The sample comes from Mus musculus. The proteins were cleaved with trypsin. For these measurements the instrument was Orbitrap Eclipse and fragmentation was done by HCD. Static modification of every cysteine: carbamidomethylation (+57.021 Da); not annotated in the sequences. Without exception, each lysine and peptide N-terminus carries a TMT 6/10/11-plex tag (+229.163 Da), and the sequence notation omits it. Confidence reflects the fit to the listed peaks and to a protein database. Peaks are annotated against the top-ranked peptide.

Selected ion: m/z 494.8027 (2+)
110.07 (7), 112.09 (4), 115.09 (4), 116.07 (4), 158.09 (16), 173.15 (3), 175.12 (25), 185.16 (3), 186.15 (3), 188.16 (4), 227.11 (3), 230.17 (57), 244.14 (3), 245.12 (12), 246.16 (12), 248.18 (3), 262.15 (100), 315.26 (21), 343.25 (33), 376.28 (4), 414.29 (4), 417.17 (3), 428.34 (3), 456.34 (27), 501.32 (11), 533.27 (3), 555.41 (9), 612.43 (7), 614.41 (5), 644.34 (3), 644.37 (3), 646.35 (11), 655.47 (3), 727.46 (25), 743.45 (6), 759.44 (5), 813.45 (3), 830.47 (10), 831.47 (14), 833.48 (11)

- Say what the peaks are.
  - 175.12: y1
- 262.15: y2
- 533.27: y5
- 646.35: y6
- 343.25: b1
- 456.34: b2
- 555.41: b3
- 612.43: b4
- 727.46: b5
- 158.09: y1-NH3
- 244.14: y2-H2O
- 245.12: y2-NH3
- 417.17: y4-NH3
- 315.26: a1
- 428.34: a2
- 112.09: immonium R-NH3
- 230.17: whole tag

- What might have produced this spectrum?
  1. ILVGDSR (confidence 98%)

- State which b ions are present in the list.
  b1, b2, b3, b4 and b5.

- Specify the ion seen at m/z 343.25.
  m/z 343.25 corresponds to b1, i.e. the first residue (I), charge 1+.

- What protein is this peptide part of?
  WD repeat and FYVE domain-containing protein 3 (Wdfy3, Q6VNB8), residues 3407 to 3413.